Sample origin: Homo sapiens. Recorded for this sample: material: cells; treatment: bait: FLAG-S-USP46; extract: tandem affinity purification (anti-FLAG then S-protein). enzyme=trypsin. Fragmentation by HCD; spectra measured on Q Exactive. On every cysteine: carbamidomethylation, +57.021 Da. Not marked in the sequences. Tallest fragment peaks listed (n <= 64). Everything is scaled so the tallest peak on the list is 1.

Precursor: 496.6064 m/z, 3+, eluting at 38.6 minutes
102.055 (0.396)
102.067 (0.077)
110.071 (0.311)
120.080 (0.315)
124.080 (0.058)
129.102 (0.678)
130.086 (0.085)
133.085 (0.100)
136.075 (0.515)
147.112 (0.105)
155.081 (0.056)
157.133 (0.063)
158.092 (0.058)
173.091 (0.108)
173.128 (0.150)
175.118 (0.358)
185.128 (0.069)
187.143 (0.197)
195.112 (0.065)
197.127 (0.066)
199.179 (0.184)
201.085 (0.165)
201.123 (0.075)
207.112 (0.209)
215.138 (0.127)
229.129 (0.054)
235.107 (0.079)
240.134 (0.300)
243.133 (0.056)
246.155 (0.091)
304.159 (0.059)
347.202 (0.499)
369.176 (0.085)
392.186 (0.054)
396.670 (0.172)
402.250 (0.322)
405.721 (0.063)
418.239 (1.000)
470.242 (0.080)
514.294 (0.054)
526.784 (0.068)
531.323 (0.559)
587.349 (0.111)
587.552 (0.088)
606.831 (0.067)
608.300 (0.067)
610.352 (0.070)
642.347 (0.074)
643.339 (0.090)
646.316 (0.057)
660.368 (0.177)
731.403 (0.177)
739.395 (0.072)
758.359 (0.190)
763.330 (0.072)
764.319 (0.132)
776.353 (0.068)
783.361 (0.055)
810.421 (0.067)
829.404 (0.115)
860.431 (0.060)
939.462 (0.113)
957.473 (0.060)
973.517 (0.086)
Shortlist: {"EKEKLEAELATAR": "99%"}
Modified residues: none; Chemical formula: C63H110N18O23; Matched intensity: 50%; Organism: Homo sapiens; Order taken from the database: E1-K4, L5-E6
Peak identities: 175.118 y1; 246.155 y2; 347.202 y3; 418.239 y4; 531.323 y5; 660.368 y6; 731.403 y7; 973.517 y9; 158.092 y1-NH3; 229.129 y2-NH3; 514.294 y5-NH3; 642.347 y6-H2O; 643.339 y6-NH3; 606.831 y11-H2O++; 240.134 b2-H2O; 369.176 b3-H2O; 610.352 b5-H2O; 739.395 b6-H2O; 405.721 b7-H2O++; 470.242 b8-H2O++; 526.784 b9-H2O++; 102.055 a1; 155.081 int. AT-H2O; 157.133 int. LA-CO; 173.091 int. AT; 185.128 int. LA; 201.085 int. EA; 215.138 int. LE-CO; 243.133 int. LE